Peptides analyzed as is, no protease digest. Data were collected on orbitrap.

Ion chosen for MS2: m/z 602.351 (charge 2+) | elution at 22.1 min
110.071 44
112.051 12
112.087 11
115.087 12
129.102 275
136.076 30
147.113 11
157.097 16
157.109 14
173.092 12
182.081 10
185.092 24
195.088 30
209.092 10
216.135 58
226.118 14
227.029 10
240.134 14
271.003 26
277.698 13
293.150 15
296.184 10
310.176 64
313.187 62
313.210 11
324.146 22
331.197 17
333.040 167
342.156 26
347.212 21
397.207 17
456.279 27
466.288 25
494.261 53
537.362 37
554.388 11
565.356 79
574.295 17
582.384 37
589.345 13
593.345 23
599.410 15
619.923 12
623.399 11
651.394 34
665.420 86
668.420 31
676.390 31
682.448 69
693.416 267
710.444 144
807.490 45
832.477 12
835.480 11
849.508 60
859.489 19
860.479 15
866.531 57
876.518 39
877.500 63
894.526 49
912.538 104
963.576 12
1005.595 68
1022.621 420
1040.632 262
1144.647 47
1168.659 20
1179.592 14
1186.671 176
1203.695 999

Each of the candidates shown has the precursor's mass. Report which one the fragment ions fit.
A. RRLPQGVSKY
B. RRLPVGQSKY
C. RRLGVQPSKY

C fits best. The counts of b and y ions that match are 8 for A, 7 for B and 10 for C.

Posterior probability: 0.99
Peak annotations:
* 182.081 = y1
* 310.176 = y2
* 397.207 = y3
* 494.261 = y4
* 313.210 = b2
* 582.384 = b5
* 710.444 = b6
* 807.490 = b7
* 894.526 = b8
* 1022.621 = b9
* 293.150 = y2-NH3
* 296.184 = b2-NH3
* 466.288 = b4-NH3
* 565.356 = b5-NH3
* 693.416 = b6-NH3
* 347.212 = b6-NH3 2+
* 876.518 = b8-H2O
* 877.500 = b8-NH3
* 1005.595 = b9-NH3
* 554.388 = a5
* 682.448 = a6
* 866.531 = a8
* 593.345 = precursor-H2O 2+
* 1203.695 = precursor
* 313.187 = int(PSK)
* 112.087 = imm. R-NH3
* 136.076 = imm. Y